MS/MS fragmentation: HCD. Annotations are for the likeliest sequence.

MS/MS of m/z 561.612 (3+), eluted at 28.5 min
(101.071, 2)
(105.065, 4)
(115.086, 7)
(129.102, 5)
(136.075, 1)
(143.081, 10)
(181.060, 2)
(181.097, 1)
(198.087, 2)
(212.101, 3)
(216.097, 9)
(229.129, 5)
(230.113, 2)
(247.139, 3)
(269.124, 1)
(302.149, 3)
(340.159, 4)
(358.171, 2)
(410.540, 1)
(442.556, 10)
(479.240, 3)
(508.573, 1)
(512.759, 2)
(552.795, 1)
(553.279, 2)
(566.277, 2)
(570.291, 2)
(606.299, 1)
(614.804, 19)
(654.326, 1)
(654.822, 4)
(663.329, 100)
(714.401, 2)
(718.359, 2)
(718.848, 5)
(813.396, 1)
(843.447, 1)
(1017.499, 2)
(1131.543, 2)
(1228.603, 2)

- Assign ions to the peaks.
  y2 (302.149), y6 (714.401), y7 (843.447), y9 (1017.499), y10 (1131.543), y10++ (566.277), y11 (1228.603), y11++ (614.804), y12++ (663.329), b2 (143.081), b3 (230.113), b4 (358.171), y12-H2O++ (654.326), y12-NH3++ (654.822), y13-H2O++ (718.359), y13-NH3++ (718.848), b3-H2O (212.101), b4-H2O (340.159), a2 (115.086), internal SQ-H2O (198.087), internal SQ (216.097), immonium Q (101.071)

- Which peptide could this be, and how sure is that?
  {"AASQPPNSSEAGRKPW": "very strong, 99%"}

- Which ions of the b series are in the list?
  b2, b3 and b4.

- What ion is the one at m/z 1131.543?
  The peak at m/z 1131.543 is the ion y10, which here means the last 10 residues (NSSEAGRKPW), charge 1+.

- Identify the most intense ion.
  The peak at m/z 663.329 belongs to y12++, i.e. the last 12 residues (PPNSSEAGRKPW), charge 2+.